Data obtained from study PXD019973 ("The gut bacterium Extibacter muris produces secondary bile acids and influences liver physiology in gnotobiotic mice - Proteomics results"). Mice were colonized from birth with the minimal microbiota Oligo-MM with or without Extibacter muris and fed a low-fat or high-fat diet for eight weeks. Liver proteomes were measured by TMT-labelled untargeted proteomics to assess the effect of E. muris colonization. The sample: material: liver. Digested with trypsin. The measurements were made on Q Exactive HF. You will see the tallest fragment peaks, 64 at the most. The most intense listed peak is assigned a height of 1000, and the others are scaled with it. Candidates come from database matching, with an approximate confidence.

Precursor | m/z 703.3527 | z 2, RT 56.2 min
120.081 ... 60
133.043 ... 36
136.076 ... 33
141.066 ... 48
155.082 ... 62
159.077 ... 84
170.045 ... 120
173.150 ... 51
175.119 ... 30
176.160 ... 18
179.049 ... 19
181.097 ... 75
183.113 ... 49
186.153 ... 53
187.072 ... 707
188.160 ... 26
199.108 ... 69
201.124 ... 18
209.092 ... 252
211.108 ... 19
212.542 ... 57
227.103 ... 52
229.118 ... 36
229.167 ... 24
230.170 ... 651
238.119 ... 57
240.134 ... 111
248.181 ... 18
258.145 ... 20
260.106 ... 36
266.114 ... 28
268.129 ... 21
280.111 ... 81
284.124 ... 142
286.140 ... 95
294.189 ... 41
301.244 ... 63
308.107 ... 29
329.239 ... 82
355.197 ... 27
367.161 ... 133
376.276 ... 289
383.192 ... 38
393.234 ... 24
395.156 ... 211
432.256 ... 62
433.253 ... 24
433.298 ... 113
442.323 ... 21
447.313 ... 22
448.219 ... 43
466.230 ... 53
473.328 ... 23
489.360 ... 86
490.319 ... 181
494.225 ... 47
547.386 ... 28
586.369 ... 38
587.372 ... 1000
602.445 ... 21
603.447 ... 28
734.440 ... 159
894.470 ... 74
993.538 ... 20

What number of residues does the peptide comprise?
It has 11 residues.

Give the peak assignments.
m/z 376.276: y1 +K(tmt)
m/z 433.298: y2 +G
m/z 490.319: y3 +G
m/z 587.372: y4 +P
m/z 734.440: y5 +F
m/z 894.470: y6 +C(cam)
m/z 993.538: y7 +V
m/z 227.103: b2 +EP
m/z 284.124: b3 +G
m/z 209.092: b2-H2O
m/z 266.114: b3-H2O
m/z 395.156: b4-H2O
m/z 494.225: b5-H2O
m/z 199.108: a2
m/z 155.082: internal-PG
m/z 159.077: internal-GE-CO
m/z 187.072: internal-GE
m/z 201.124: internal-EV-CO
m/z 211.108: internal-EV-H2O
m/z 229.118: internal-EV
m/z 260.106: internal-VC(cam)
m/z 268.129: internal-GEV-H2O
m/z 280.111: internal-C(cam)F-CO
m/z 286.140: internal-GEV
m/z 308.107: internal-C(cam)F
m/z 383.192: internal-PGEV
m/z 120.081: F immonium
m/z 133.043: C(cam) immonium
m/z 230.170: tag ion

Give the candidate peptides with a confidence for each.
EPGEVC(cam)FPGGK(tmt) 99%